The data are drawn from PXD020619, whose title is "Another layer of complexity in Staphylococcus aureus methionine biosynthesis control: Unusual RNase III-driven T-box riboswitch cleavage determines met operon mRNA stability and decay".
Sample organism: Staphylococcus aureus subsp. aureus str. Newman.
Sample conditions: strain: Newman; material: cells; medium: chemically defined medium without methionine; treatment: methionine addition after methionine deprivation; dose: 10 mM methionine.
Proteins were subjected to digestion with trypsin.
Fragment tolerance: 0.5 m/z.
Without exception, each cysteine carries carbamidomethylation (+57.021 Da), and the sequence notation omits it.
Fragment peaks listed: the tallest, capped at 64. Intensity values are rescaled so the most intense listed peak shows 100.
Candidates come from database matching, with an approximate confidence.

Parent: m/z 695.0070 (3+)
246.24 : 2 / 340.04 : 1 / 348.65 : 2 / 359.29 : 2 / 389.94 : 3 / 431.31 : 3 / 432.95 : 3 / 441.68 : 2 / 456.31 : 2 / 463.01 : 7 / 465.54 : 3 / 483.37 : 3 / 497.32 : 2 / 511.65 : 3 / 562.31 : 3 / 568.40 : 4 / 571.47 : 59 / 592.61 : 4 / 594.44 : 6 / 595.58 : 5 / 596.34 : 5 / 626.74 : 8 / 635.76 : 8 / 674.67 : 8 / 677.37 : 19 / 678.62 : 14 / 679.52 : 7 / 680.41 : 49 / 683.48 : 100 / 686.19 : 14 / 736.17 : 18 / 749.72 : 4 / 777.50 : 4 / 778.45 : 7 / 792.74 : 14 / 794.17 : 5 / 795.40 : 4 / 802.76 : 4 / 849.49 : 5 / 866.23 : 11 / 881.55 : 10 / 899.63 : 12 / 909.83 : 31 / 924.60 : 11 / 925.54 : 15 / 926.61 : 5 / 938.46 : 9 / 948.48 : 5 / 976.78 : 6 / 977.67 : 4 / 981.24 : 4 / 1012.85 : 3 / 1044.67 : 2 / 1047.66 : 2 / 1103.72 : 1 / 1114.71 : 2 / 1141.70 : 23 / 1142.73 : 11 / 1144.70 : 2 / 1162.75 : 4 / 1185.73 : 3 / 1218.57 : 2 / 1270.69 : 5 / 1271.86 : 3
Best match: QHSFLTVEPYWTYHFK (confidence 0.99)
Mods: none
Theoretical neutral mass: 2081.9999 Da
Precursor mass error: -0.4 ppm
Bond coverage: 10 of 15
Protein match: Uncharacterized protein (NWMN_0530, A0A0H3KEM8)
Fragment assignments: 431.31 is y3, 594.44 is y4, 881.55 is y6, 1044.67 is y7, 1141.70 is y8, 571.47 is y8++, 1270.69 is y9, 736.17 is y11++, 792.74 is y12++, 866.23 is y13++, 909.83 is y14++, 677.37 is y5-H2O, 483.37 is b4-NH3, 596.34 is b5-NH3, 924.60 is b8-H2O, 925.54 is b8-NH3, 926.61 is b8-NH3 13C, 1142.73 is y8 13C, 1271.86 is y9 13C